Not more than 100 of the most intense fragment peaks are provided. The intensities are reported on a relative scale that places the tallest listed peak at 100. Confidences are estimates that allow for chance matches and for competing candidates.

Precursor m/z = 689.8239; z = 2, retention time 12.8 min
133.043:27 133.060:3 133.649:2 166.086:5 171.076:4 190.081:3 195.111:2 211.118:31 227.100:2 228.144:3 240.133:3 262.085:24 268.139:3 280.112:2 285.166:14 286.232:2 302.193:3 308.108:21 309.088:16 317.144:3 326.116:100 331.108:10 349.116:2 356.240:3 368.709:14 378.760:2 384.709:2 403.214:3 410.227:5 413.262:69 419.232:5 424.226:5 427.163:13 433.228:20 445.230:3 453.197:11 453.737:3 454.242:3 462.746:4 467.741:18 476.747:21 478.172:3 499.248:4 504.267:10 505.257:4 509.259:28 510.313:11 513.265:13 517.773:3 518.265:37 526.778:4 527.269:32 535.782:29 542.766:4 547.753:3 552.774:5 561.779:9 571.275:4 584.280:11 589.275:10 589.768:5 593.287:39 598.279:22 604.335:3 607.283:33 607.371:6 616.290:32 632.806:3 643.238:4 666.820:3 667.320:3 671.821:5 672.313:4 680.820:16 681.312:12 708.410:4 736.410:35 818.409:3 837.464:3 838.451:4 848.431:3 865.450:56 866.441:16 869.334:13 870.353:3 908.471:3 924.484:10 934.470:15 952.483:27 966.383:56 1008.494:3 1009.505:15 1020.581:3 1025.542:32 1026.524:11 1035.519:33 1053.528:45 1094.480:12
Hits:
1) [Carbamidomethyl]-ARKPPEESTC[Carbamidomethyl]F	fair, 70%
Observed mass: 1377.633 Da
Peak labels:
m/z 133.043: C(cam) immonium
m/z 166.086: y1
m/z 195.111: internal-PP
m/z 227.100: internal-PE
m/z 262.085: internal-TC[Carbamidomethyl]
m/z 268.139: b2-NH3
m/z 285.166: b2
m/z 308.108: y2-H2O
m/z 326.116: y2
m/z 331.108: internal-STC[Carbamidomethyl]-H2O
m/z 349.116: internal-STC[Carbamidomethyl]
m/z 368.709: b6++
m/z 413.262: b3
m/z 424.226: b7-H2O++
m/z 427.163: y3
m/z 433.228: b7++
m/z 453.197: internal-PPEE
m/z 467.741: b8-H2O++
m/z 476.747: b8++
m/z 510.313: b4
m/z 518.265: b9-H2O++
m/z 527.269: b9++
m/z 598.279: b10-H2O++
m/z 607.283: b10++
m/z 607.371: b5
m/z 643.238: y5
m/z 680.820: precursor-H2O++
m/z 681.312: precursor-NH3++
m/z 708.410: a6
m/z 736.410: b6
m/z 848.431: b7-NH3
m/z 865.450: b7
m/z 869.334: y7
m/z 924.484: a8
m/z 934.470: b8-H2O
m/z 952.483: b8
m/z 966.383: y8
m/z 1025.542: a9
m/z 1035.519: b9-H2O
m/z 1053.528: b9
m/z 1094.480: y9

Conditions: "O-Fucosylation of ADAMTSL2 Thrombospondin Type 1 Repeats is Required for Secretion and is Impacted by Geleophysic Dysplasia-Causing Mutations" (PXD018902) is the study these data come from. Source species: Mus musculus. The sample: strain: HEK293T (expression host); material: purified recombinant ADAMTSL2-Myc-6xHis protein. Protease used: chymotrypsin. Instrument: Q Exactive, HCD.